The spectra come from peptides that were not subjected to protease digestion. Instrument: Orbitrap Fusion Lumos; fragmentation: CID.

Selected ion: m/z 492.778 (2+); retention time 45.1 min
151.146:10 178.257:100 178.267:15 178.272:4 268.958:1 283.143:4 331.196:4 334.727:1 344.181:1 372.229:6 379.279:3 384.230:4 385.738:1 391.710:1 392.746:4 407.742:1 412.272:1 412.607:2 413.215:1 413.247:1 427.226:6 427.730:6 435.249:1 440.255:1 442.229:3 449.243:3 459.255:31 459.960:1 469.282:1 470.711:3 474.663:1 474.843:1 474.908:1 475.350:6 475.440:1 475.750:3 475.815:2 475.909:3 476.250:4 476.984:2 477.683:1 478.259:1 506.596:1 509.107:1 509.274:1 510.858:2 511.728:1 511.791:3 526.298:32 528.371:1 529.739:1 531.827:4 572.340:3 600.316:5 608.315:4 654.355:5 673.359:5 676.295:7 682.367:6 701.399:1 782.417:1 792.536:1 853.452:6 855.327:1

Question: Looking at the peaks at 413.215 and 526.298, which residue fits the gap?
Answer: Delta = 113.083; match: leucine or isoleucine (L/I) (residue mass 113.084).

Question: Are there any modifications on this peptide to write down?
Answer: Nope.

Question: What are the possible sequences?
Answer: VQNAIQQAI (near certain, 99%)

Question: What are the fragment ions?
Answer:
526.298	b5
459.255	y4
427.226	internal QNAI
853.452	b8
654.355	b6
331.196	y3
572.340	y5
442.229	y4-NH3
782.417	b7
413.215	b4
509.274	b5-NH3

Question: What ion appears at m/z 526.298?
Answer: It is b5 at m/z 526.298: the first 5 residues (VQNAI), charge 1+.

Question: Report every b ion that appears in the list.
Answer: b4, b5, b6, b7 and b8.

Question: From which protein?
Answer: PALM2-AKAP2 fusion protein (PALM2AKAP2, Q9Y2D5), residues 805 to 813.

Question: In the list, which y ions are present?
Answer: y3, y4 and y5.